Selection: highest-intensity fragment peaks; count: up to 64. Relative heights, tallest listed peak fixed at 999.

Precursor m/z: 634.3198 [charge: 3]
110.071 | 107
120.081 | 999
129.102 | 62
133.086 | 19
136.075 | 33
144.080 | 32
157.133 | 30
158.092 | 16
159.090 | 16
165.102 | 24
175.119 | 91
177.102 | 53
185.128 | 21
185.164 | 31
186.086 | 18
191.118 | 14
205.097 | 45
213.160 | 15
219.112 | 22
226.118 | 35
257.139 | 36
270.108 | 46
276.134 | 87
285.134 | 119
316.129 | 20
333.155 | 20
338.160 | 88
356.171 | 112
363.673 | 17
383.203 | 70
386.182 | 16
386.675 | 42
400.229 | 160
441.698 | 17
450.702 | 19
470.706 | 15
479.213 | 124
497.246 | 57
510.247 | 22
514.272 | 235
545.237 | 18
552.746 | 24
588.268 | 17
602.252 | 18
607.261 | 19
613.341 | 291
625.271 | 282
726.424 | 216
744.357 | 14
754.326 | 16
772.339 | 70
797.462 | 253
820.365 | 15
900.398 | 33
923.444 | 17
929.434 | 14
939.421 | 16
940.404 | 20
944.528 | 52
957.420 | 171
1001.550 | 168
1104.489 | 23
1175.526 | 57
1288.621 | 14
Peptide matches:
* HFAPGDFQGFALVNPQR [99%]
Molecular formula: C88H125N25O23
Theoretical neutral mass: 1899.9380 Da
Precursor error: -0.2 ppm
Protein: Basement membrane-specific heparan sulfate proteoglycan core protein (HSPG2, P98160)
Protein positions: 1347-1363
Measured neutral mass: 1899.938 Da
Order not fixed by the main ion series: H1-F2, P4-G5, P15-Q16
Peak assignments: 120.081 = F immonium, 613.341 = y5, 625.271 = b6, 797.462 = y7, 514.272 = y4, 726.424 = y6, 957.420 = b9, 1001.550 = y9, 400.229 = y3, 479.213 = b9(2+), 285.134 = b2, 356.171 = b3, 110.071 = H immonium, 175.119 = y1, 338.160 = b3-18, 276.134 = internal-FQ, 383.203 = y3-17, 772.339 = b7, 497.246 = y4-17, 1175.526 = b11, 177.102 = internal-GF-28, 944.528 = y8, 270.108 = internal-PGD, 205.097 = internal-GF, 386.675 = b7(2+), 257.139 = a2, 226.118 = internal-PQ, 900.398 = b8, 185.164 = internal-LV-28, 157.133 = internal-AL-28, 552.746 = b10(2+), 1104.489 = b10, 219.112 = internal-FA, 510.247 = b5, 185.128 = internal-AL, 333.155 = internal-FQG, 450.702 = b8(2+), 607.261 = b6-18, 186.086 = internal-QG, 545.237 = internal-PGDFQ, 602.252 = internal-PGDFQG, 588.268 = b11(2+), 441.698 = b8-18(2+), 158.092 = y1-17, 754.326 = b7-18, 213.160 = internal-LV, 191.118 = internal-FA-28

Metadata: Organism(s): Homo sapiens. The sample: material: urine; clinical group: healthy; extract: protein fraction (ultrafiltration retentate, digested); fraction: fraction 7-9; method: LC-MS/MS, Q Exactive. Fragmentation | HCD.